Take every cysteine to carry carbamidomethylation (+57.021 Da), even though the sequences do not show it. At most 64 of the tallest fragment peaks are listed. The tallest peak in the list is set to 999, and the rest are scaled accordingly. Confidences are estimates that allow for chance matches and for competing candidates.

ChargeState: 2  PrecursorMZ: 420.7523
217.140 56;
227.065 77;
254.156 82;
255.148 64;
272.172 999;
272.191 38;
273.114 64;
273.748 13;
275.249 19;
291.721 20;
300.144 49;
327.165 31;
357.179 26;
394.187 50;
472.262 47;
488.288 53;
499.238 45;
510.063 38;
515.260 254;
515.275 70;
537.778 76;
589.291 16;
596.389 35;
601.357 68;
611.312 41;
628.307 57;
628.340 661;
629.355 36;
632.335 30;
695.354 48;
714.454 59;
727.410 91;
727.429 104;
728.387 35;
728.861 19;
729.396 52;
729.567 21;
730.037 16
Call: IVLQDPR (high, 99%)
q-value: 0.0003
Assignments: 255.148 -> y2-NH3+ | 272.172 -> y2+ | 357.179 -> LQD internal | 515.260 -> y4+ | 611.312 -> y5-NH3+ | 628.340 -> y5+ | 727.410 -> y6+

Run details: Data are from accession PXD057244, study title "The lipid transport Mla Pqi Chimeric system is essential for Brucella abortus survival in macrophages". Sample origin: Brucella abortus. Sample details: material: cell lysate; extract: Strep-tag affinity pull-down of MpcA (MagStrep XT beads). Proteins were digested with trypsin. The instrument was timsTOF Pro.